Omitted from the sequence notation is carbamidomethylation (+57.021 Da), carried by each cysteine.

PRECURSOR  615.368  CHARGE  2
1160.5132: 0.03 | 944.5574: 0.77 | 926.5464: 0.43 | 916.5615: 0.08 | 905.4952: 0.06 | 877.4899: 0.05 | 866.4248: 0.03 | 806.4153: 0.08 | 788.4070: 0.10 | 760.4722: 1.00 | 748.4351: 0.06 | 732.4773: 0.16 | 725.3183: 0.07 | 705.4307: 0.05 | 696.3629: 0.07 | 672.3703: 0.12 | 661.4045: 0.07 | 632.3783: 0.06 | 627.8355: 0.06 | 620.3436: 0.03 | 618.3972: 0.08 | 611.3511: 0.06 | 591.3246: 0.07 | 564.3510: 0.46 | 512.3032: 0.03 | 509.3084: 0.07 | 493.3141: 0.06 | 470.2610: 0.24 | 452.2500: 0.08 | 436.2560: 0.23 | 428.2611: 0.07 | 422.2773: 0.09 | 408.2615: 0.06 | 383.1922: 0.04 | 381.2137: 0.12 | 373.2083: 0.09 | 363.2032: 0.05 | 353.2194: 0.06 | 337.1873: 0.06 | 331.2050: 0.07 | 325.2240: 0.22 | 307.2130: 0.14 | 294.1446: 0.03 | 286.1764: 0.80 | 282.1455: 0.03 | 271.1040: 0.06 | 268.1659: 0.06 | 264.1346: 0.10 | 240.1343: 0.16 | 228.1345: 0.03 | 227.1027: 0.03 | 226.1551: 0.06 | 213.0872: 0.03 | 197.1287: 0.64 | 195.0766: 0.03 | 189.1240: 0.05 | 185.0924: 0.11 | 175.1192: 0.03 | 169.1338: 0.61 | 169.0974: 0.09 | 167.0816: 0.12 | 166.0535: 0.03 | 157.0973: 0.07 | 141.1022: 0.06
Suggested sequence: KPVPAAPVPSPVA [0.99]
Share of listed intensity explained: 81% | Protein match: Jupiter microtubule associated homolog 1 (Jpt1, P97825) | Order not fixed by the main ion series: K1-P2, V12-A13
Identified fragments: b8+ at 760.47, y3+ at 286.18, b10+ at 944.56, int. PV at 197.13, int. PV-CO at 169.13, b6+ at 564.35, b10-H2O+ at 926.55, y5+ at 470.26, int. PVPAA at 436.26, b3+ at 325.22, a8+ at 732.48, int. PAA at 240.13, b3-H2O+ at 307.21, int. PS-H2O at 167.08, int. PVPS at 381.21, int. PS at 185.09, int. PSP-H2O at 264.13, int. PA at 169.10, y4+ at 373.21, b4+ at 422.28, a10+ at 916.56, y5-H2O+ at 452.25, b7++ at 331.21, int. PS-CO at 157.10, b7+ at 661.40, b2+ at 226.16, b5+ at 493.31, int. PAAP at 337.19, y3-H2O+ at 268.17, int. PA-CO at 141.10, y2+ at 189.12, b11-H2O++ at 512.30, int. PSP at 282.15

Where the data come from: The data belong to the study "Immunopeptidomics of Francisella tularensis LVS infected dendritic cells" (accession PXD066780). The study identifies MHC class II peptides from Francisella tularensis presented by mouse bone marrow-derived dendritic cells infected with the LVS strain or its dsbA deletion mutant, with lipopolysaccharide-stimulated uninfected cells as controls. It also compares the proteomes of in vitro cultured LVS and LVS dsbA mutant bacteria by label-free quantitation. Which protease was used? None; the peptides were measured undigested. Instrument of acquisition: Q Exactive.